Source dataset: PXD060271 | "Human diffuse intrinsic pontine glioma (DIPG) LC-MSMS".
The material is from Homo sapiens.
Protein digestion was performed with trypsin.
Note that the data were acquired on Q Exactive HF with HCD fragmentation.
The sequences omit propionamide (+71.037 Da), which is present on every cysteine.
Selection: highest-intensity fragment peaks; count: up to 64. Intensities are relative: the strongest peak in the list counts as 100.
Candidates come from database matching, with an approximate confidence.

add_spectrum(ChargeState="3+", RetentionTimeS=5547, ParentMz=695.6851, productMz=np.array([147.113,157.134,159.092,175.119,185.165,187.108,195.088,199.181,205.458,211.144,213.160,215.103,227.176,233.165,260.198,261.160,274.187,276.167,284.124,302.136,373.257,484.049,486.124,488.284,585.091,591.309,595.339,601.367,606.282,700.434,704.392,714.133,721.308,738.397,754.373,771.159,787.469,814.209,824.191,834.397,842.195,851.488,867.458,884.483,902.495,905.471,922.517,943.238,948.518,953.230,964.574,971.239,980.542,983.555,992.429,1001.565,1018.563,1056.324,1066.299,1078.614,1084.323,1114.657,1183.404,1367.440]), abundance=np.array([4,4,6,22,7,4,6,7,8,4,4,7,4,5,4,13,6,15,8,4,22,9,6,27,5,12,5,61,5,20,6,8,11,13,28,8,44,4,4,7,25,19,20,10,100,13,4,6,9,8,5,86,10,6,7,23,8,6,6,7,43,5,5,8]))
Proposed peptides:
  CWAATTTEGLLIYSLDTR (0.90)
Calculated mass: 2084.0248 Da
Precursor error: +4.1 ppm
Intensity explained: 13%
Bonds covered: 6 of 17
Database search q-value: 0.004
Protein match: Periodic tryptophan protein 2 homolog (PWP2, Q15269)
Residues: 716-733
Species: Homo sapiens
Stretches of unproven order: C1-L10, S14-D16
Peak assignments: y(1) +R = 175.119, y(2) +T = 276.167, y(5) +SLD = 591.309, y(6) +Y = 754.373, y(7) +I = 867.458, y(8) +L = 980.542, immonium W = 159.092